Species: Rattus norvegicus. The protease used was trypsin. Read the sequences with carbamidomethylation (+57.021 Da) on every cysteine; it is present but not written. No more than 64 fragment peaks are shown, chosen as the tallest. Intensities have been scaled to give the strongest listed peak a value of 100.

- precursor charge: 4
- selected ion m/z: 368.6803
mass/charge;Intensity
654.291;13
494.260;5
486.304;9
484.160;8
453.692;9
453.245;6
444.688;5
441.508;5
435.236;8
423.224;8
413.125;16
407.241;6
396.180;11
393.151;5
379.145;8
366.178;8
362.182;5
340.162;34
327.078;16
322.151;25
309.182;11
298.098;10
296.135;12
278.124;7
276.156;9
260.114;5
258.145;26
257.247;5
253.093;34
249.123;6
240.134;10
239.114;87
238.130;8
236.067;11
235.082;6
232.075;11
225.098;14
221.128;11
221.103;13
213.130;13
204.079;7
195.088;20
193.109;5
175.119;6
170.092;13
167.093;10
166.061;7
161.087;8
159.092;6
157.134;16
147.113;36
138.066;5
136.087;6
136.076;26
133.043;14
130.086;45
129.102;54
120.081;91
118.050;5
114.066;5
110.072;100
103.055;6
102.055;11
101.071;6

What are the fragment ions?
{"y1": 147.11, "y2": 276.16, "y3": 423.22, "y4": 494.26, "y5": 654.29, "y6(2+)": 396.18, "y7(2+)": 453.69, "b2": 239.11, "b3": 340.16, "b4": 453.25, "y1-18": 129.10, "y1-17": 130.09, "y2-18": 258.15, "y7-18(2+)": 444.69, "b2-18": 221.10, "b3-18": 322.15, "b4-18": 435.24, "CA-28 internal": 204.08, "DH-28 internal": 225.10, "CA internal": 232.08, "DH internal": 253.09, "HC internal": 298.10, "LDH internal": 366.18, "CAF internal": 379.15, "DHC internal": 413.13, "DHCA internal": 484.16, "imm. E": 102.06, "imm. H": 110.07, "imm. F": 120.08, "imm. C(cam)": 133.04}

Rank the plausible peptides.
THTLLDHCAFEK (99%)

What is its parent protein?
Meprin A subunit alpha (Mep1a, Q64230), residues 263 to 274.

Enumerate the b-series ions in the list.
b2, b3 and b4.

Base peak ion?
The peak at m/z 110.072 is the ion imm. H, which here means the immonium ion of histidine.

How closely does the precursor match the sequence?
Error -0.3 ppm vs. calculated m/z 368.6804.